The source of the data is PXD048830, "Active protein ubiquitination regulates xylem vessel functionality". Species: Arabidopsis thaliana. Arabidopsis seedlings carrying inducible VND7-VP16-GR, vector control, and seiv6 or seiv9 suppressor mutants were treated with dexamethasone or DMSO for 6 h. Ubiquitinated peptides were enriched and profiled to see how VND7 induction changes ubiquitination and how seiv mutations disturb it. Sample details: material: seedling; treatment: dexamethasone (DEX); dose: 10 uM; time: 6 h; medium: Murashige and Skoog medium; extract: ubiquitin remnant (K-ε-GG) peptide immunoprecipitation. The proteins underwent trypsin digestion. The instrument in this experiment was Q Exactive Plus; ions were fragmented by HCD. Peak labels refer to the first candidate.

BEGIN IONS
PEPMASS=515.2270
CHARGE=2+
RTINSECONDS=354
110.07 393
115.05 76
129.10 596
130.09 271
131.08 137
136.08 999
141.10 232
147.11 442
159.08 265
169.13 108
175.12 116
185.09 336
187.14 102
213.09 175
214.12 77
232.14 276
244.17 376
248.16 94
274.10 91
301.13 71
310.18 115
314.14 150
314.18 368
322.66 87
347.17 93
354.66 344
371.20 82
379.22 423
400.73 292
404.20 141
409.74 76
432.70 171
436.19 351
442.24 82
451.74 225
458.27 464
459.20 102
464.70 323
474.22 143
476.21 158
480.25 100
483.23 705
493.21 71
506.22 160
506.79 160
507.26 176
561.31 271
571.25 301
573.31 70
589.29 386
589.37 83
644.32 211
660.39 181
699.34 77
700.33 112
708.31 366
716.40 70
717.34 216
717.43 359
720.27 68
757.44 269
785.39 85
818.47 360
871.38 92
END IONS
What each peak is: 147.11: y1 +K | 310.18: y2 +Y | 571.25: y4 +NM[Oxidation] | 708.31: y5 +H | 354.66: y5++ | 871.38: y6 +Y | 436.19: y6++ | 464.70: y7++ +G | 159.08: b2 +TG | 459.20: b4 +YH | 720.27: b6 +NM[Oxidation] | 129.10: y1-H2O | 130.09: y1-NH3 | 507.26: y4-CH4SO | 644.32: y5-CH4SO | 322.66: y5-CH4SO++ | 404.20: y6-CH4SO++ | 432.70: y7-CH4SO++ | 131.08: a2 | 483.23: precursor-CH4SO++ | 506.22: precursor-H2O++ | 110.07: H immonium | 136.08: Y immonium
Leading candidate: TGYHNM[Oxidation]YK
How sure: almost certain, 99%
Chemical formula: C45H64N12O14S | Calculated mass: 1028.4386 Da | Intensity explained: 47% | Precursor neutral mass: 1028.439 Da | Order not shown by the fragments: N5-M6